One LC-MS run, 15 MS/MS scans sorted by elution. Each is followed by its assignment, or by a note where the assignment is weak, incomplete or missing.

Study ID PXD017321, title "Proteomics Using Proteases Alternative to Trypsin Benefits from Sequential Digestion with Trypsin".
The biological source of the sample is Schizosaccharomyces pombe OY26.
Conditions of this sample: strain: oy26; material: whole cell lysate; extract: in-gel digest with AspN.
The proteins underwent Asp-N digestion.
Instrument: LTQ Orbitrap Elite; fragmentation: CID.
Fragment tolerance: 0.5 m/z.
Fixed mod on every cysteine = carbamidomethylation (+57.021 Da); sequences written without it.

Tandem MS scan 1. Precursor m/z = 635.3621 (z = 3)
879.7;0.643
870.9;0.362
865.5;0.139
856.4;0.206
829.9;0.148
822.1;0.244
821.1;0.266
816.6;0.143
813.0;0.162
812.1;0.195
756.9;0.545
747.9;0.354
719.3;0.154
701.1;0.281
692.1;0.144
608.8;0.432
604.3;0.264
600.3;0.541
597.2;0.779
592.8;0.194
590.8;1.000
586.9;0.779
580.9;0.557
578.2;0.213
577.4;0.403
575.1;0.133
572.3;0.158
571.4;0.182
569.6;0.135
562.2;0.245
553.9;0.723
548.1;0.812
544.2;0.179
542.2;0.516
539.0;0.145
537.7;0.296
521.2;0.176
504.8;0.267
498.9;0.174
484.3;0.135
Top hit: DRRSGKKIEESPKFVK (very high)
Fragment annotation:
b15+++ 586.9
y15+++ 597.2
b14+++ 553.9
b15++ 879.7
b13++ 756.9
b10++ or y5-H2O+ 600.3
y4+ 521.2
b14++ 829.9
y9++ 539.0

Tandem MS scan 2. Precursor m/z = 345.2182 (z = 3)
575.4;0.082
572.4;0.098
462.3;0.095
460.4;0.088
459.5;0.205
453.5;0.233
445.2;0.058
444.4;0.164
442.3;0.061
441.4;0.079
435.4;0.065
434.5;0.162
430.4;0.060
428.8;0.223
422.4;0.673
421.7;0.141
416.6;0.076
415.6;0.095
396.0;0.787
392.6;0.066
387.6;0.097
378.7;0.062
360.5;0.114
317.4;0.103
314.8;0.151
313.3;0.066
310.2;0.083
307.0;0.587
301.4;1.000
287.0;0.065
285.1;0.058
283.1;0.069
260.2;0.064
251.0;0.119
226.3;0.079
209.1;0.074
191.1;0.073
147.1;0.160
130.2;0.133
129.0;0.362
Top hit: DKAFLKALK (very high)
Fragment annotation:
y7++ 396.0
y8+++ 307.0
y1-H2O+ 129.0
y4+ 459.5
b8++ 444.4
y1+ 147.1
y6++ 360.5
y5+ 572.4
b4+ 462.3
y4+ M+1 460.4
b5+ 575.4
y3-H2O+ 313.3
y2+ 260.2

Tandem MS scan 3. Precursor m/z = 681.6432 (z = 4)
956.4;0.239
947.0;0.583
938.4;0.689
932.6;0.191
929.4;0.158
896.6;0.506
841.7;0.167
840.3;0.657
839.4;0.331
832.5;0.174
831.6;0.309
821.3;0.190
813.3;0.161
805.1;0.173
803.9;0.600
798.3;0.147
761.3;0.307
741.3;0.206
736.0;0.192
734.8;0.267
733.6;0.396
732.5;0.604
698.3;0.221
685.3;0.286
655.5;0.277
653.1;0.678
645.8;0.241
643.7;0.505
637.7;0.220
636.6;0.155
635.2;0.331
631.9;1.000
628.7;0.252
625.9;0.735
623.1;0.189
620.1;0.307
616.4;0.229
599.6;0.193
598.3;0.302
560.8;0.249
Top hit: DAKKAEKLRQSLPPDLTVTEVGKKA via the M+1 peak (very high)
Fragment annotation:
y7+ 732.5
y22+++ 803.9
b17++ 947.0
b15++ 839.4
y8+ 831.6
b12++ 685.3
b11++ 628.7
y9+ 932.6
y8+ M+1 832.5

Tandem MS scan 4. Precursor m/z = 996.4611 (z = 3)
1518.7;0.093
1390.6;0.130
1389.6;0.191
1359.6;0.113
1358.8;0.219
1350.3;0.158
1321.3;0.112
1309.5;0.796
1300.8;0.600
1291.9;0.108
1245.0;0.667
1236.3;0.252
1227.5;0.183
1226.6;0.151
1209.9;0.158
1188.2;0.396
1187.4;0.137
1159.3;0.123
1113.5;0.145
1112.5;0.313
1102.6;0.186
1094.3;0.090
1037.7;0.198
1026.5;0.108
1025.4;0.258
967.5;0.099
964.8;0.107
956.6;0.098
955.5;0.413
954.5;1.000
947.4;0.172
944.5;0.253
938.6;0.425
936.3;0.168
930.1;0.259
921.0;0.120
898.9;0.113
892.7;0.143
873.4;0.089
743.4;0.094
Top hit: [+42.0106]-DNVENGNEAKRSLEYNSAPNYRELY (moderate)
Fragment annotation:
y7+ 954.5
y22++ 1309.5
y21++ 1245.0
b16++ 938.6
y7+ M+1 955.5
y9+ 1112.5
y8+ 1025.4
y23++ 1358.8
y17++ 1037.7
y11+ 1389.6
y10+ 1226.6
y11+ M+1 1390.6
y19++ 1159.3
y8+ M+1 1026.5
y5+ 743.4
y12+ 1518.7

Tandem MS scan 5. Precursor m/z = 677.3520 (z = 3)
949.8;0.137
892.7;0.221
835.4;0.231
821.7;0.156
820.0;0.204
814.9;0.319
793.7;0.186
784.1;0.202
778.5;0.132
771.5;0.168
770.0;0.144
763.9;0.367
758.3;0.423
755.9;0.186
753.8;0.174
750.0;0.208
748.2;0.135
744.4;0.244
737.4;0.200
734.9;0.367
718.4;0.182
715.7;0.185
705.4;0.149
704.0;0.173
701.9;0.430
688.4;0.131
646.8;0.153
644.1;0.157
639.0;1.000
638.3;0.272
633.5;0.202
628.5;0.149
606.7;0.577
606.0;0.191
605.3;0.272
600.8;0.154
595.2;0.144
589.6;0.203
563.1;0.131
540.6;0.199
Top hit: DPHIKNDPNYFVSKELI via the M+1 peak (very high)
Fragment annotation:
y16+++ 639.0
y15+++ 606.7
y10++ 605.3
y7+ 835.4
y13++ 784.1
b6+ 705.4
y6+ 688.4

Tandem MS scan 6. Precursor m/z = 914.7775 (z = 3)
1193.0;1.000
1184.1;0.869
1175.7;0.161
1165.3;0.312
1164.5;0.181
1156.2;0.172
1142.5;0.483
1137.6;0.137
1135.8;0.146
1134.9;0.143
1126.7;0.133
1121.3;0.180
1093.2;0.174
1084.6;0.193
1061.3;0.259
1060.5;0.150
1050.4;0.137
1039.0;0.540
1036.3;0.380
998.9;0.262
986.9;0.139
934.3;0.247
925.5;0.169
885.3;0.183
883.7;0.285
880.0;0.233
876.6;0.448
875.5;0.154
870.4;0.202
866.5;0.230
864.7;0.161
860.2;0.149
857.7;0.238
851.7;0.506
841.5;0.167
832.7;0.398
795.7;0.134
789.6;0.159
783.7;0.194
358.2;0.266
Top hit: DGLKSGIGFPTGVSLNHCAAHYTPNAG via the M+1 peak (high)
Fragment annotation:
b23++ 1193.0
b22++ 1142.5
y26+++ or y17-H2O++ 876.6
y20++ 1036.3
y4+ 358.2
y10+ 1061.3
y18++ 934.3
y17++ 885.3
y23++ 1164.5
y22++ 1121.3
b9+ 875.5
b21++ 1060.5
b23+++ 795.7

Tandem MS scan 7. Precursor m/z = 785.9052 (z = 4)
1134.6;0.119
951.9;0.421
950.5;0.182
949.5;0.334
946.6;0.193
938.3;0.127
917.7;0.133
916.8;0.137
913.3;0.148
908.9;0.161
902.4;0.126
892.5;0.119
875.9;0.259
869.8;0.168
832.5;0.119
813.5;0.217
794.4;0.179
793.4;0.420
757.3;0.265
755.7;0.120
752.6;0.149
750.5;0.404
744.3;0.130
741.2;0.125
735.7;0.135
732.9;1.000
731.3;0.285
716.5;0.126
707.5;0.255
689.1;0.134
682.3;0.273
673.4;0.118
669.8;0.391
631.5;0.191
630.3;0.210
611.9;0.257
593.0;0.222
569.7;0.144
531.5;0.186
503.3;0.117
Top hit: DANDPNRRILARDIEAANGGAGVYNVELR via the M+1 peak (moderate) or DANDPNRRILARDIEAAN[+0.9840]GGAGVYNVELR (very low)
Fragment annotation for the leading candidate:
y6+ 793.4
y8+ 949.5
y5+ 630.3
b17++ 946.6
y8+ M+1 950.5
y6+ M+1 794.4
y7+ 892.5
y11+ 1134.6

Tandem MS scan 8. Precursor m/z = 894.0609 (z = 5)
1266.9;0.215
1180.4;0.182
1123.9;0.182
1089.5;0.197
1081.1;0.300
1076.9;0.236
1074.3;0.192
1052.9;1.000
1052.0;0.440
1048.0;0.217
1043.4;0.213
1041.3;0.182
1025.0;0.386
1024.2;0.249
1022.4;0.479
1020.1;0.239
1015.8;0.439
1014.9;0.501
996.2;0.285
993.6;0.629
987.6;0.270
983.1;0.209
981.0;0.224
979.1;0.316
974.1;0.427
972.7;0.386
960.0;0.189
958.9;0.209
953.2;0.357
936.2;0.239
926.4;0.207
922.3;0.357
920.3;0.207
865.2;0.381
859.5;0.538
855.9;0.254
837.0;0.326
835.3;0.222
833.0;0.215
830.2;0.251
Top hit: DFFSFCGKVSNISTEKSGETQTAKIQFERPSATKTALLLQ via the M+1 peak (low)
Fragment annotation: nothing assigned

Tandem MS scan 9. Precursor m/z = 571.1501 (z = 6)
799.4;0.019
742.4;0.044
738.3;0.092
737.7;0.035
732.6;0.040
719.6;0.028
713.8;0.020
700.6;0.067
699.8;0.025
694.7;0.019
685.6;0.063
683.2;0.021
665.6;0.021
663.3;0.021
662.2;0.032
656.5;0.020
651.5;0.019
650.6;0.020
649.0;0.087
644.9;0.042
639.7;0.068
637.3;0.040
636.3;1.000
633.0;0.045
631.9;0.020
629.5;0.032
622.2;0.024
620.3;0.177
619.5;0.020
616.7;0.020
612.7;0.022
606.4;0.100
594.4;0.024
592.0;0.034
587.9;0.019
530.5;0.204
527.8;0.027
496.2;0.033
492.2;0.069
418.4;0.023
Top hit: DIKPDNFLMGIGKRGNQVNIIDFGLAKKYR via the M+1 peak (high)
Fragment annotation:
y4+ 594.4
b6+ 683.2

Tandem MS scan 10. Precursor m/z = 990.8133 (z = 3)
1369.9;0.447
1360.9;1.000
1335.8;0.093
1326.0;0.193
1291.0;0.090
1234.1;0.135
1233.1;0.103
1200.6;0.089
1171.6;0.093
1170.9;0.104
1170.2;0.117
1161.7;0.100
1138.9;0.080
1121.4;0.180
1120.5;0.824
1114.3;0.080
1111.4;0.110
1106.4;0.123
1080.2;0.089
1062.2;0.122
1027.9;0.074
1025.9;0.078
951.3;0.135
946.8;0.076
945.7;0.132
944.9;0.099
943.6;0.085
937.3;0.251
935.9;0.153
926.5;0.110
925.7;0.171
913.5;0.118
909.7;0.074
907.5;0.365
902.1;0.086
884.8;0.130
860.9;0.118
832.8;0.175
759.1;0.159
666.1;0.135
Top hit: DRIKHFYWALWFGEEPYPENASIT via the M+1 peak (moderate) or DRIKHFYWALWFGEEPYPEN[+0.9840]ASIT (very low)
Fragment annotation for the leading candidate:
y10+ 1120.5
b21++ 1326.0
y10+ M+1 1121.4
b12++ 832.8
b14++ 925.7
b11++ 759.1
b10++ 666.1
b13++ 860.9
b19++ 1233.1
b9-NH3+ 1200.6
b7-NH3+ 943.6

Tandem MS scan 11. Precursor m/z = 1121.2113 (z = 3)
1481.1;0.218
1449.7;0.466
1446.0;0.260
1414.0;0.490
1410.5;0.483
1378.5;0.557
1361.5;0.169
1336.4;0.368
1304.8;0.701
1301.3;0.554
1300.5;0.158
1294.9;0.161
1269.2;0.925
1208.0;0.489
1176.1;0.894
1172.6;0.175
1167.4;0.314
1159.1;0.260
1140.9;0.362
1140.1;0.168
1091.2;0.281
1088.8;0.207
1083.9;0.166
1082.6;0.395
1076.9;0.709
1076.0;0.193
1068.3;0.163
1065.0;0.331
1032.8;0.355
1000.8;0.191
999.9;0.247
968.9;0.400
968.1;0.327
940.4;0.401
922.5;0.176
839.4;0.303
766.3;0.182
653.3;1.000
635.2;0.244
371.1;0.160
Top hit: DSVVAAFAWASKEGPM[+15.9949]FEENLRSCRFN[+0.9840]IL (low) or DSVVAAFAWASKEGPM[+15.9949]FEEN[+0.9840]LRSCRFNIL (very low) or DSVVAAFAWASKEGPM[+15.9949]FEENLRSCRFNIL via the M+1 peak (very low)
Fragment annotation for the leading candidate:
y21++ 1301.3
y20++ 1208.0
y23++ 1410.5
y23+++ 940.4
y22++ 1336.4
y17++ 1065.0
y24++ 1446.0
y25++ 1481.1
y19++ 1172.6

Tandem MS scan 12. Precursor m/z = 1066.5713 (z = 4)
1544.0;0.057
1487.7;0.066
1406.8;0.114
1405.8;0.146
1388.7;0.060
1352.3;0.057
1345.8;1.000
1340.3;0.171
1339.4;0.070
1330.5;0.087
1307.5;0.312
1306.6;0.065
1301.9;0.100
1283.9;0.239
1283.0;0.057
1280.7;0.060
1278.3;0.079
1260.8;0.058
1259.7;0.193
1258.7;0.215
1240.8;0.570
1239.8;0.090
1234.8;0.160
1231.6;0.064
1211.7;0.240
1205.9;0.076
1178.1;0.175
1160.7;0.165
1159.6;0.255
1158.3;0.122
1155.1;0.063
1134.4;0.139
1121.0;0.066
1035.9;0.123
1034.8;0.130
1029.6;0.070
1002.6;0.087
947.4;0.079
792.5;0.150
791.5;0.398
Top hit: TKDAESTMTVGTYLAQRLVEIGIKNHFVVPGDYNLRLL via the M+1 peak (moderate)
Fragment annotation:
y6+ 791.5
y10+ 1159.6
y11+ 1258.7
y11+ M+1 1259.7
b36+++ 1340.3
y10+ M+1 1160.7
y6+ M+1 792.5
y12+ 1405.8
y18++ 1034.8
b32+++ 1158.3
y12+ M+1 1406.8
b23++ 1239.8
b9-H2O+ 947.4
y12-NH3+ 1388.7

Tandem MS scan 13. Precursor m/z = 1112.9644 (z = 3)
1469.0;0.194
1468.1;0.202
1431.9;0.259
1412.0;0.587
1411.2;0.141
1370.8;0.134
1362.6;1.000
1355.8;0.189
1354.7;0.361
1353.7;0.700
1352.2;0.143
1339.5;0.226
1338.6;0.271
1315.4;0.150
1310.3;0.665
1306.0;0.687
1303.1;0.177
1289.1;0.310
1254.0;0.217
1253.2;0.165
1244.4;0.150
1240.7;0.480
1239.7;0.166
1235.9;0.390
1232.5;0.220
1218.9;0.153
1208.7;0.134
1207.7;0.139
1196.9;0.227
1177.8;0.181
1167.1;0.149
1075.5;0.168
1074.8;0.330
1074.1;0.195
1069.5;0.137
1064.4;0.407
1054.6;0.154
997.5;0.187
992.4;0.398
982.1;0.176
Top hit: DGASALVLMSAAKVKELGLKPLAKIIGWGEAAQ via the M+1 peak (low)
Fragment annotation:
y13+ 1353.7
b20++ 992.4
y13+ M+1 1354.7
b27++ 1338.6
b24++ 1196.9
y28++ 1468.1
y24++ or y12-NH3+ 1239.7
b25++ 1253.2
y10-H2O+ 1054.6
b25-H2O++ 1244.4
y27++ 1411.2
b12-H2O+ 1069.5

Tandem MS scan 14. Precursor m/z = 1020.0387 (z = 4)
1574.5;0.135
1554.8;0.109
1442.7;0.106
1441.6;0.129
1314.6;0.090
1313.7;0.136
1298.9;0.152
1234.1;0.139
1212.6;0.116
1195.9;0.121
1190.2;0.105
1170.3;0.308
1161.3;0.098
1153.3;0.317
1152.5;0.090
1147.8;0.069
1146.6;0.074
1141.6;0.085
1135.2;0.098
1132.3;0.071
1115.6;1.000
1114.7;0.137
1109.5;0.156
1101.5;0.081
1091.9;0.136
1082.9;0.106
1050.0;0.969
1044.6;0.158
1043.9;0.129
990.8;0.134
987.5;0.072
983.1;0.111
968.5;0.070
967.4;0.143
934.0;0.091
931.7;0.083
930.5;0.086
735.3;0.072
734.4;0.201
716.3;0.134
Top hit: DTFEKIPVPLNNLEKGVSDLLAKIQ[+0.9840]TNMYETAKAER (very low) or DTFEKIPVPLNNLEKGVSDLLAKIQTNMYETAKAER via the M+1 peak (very low) or DTFEKIPVPLNNLEKGVSDLLAKIQTN[+0.9840]MYETAKAER (very low) or DTFEKIPVPLN[+0.9840]NLEKGVSDLLAKIQTNMYETAKAER (very low)
Fragment annotation for the leading candidate:
y30+++ 1115.6
y28+++ 1050.0
y31+++ or b21-H2O++ 1153.3
y21++ 1170.3
b6+ 734.4
y23++ 1298.9
y8+ 967.4
y22++ 1234.1
y19++ or b29+++ 1091.9
y11+ 1313.7
y28++ 1574.5
b6-H2O+ 716.3
y32+++ 1195.9
y10+ 1212.6
y29+++ or y19-H2O++ 1082.9
y12+ 1442.7
b30+++ 1135.2
y21-H2O++ 1161.3
y11+ M+1 1314.6
b8+ 930.5
y20++ 1141.6
b6+ M+1 735.3
y8+ M+1 968.5

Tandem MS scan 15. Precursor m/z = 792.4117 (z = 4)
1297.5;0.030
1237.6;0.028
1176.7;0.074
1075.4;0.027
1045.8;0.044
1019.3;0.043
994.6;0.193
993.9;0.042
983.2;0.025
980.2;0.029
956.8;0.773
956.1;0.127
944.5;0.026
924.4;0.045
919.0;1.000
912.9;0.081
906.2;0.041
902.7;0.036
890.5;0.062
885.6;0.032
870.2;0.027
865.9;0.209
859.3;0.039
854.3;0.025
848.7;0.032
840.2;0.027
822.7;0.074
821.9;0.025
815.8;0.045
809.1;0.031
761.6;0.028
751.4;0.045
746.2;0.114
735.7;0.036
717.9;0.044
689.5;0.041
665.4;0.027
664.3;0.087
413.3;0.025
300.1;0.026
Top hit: DALLCEITTLASVYHKLPESFIGQGKFGA via the M+1 peak (moderate) or DALLCEITTLASVYHKLPESFIGQ[+0.9840]GKFGA (very low)
Fragment annotation for the leading candidate:
y25+++ 919.0
y10-NH3+ 994.6
b17-H2O++ 956.1
y7+ 664.3
y25-H2O+++ or y25-NH3+++ 912.9
y9+ 924.4
y24++ 1297.5
y12+ 1237.6
y20++ 1075.4
y7+ M+1 665.4
b3+ 300.1
b4+ 413.3
y18++ 983.2